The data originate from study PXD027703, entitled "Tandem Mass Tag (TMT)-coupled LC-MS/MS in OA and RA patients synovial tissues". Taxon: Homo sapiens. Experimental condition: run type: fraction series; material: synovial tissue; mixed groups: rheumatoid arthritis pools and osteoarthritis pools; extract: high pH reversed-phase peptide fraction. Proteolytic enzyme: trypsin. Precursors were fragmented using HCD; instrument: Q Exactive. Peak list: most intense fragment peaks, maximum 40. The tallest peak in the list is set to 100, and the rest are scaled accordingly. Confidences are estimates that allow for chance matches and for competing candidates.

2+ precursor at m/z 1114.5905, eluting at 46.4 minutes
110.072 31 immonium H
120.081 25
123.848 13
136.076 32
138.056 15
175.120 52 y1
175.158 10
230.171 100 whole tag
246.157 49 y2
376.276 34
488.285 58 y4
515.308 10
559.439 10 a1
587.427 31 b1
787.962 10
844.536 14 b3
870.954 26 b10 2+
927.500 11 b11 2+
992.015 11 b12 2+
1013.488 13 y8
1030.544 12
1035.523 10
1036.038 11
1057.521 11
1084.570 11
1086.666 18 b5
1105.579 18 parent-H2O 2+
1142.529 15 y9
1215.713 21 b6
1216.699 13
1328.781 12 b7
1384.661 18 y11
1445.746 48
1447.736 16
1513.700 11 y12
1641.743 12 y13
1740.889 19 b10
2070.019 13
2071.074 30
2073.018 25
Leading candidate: (+229.16)-K(+229.16)QELEEIC(+57.02)HDLEAR
Match confidence: 0.99
Formula: C89[13C]8H160N24[15N]2O31S; Precursor mass error: -0.4 ppm; Explained intensity: 61%; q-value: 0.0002; Observed mass: 2227.166 Da; Residues the ladder does not order: L4-E5, C8-D10